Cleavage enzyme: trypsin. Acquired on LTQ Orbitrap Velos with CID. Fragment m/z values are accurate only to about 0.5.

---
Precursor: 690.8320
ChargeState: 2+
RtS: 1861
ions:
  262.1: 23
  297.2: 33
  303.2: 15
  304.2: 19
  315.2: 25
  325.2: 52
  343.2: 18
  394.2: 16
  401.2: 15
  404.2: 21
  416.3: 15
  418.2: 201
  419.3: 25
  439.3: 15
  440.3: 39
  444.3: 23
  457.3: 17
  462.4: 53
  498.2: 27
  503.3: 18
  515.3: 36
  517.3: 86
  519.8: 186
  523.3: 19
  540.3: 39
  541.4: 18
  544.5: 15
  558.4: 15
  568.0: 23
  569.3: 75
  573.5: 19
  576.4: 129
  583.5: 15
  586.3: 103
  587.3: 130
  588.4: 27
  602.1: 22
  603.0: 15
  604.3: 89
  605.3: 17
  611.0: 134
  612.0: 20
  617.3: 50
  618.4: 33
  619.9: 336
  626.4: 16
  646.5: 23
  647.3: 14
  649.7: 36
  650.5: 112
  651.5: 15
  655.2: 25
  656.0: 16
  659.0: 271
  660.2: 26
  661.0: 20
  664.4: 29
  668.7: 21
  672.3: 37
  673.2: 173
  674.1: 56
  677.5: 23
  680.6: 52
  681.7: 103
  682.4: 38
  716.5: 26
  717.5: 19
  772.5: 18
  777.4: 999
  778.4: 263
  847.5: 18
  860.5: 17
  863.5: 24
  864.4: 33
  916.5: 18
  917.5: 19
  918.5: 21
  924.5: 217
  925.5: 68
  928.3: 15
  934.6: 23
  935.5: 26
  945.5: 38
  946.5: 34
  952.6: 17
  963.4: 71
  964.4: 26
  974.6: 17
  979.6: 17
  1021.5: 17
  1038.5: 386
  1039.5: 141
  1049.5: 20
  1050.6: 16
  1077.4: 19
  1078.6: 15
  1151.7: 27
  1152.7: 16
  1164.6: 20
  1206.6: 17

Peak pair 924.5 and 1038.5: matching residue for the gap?
Gap of 114.0 observed, consistent with residue mass 114.0 for asparagine (N).

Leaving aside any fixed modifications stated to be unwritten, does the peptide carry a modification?
Yes, as follows: oxidation on M6.

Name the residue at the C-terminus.
Arginine, i.e. R.

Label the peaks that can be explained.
[(315.2, "a_4"), (325.2, "b_4-H2O"), (418.2, "y_3"), (419.3, "y_3 13C"), (440.3, "b_5-NH3"), (517.3, "y_4"), (519.8, "y_8++"), (576.4, "y_9++ or a_6"), (586.3, "b_6-H2O"), (587.3, "b_6-NH3"), (588.4, "b_6-NH3 13C"), (604.3, "b_6"), (605.3, "b_6 13C"), (611.0, "y_10-H2O++"), (619.9, "y_10++"), (681.7, "p-H2O++"), (777.4, "y_6"), (778.4, "y_6 13C"), (864.4, "b_8"), (924.5, "y_7"), (925.5, "y_7 13C"), (945.5, "b_9-H2O"), (963.4, "b_9"), (964.4, "b_9 13C"), (1038.5, "y_8"), (1039.5, "y_8 13C"), (1049.5, "a_10"), (1151.7, "y_9"), (1152.7, "y_9 13C")]

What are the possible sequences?
AASINM[Oxidation]PYVNER (confidence 0.99)

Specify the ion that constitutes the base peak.
Assignment for m/z 777.4: y_6, i.e. the last 6 residues (PYVNER), charge 1+.

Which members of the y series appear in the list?
y3, y4, y6, y7, y8, y9 and y10.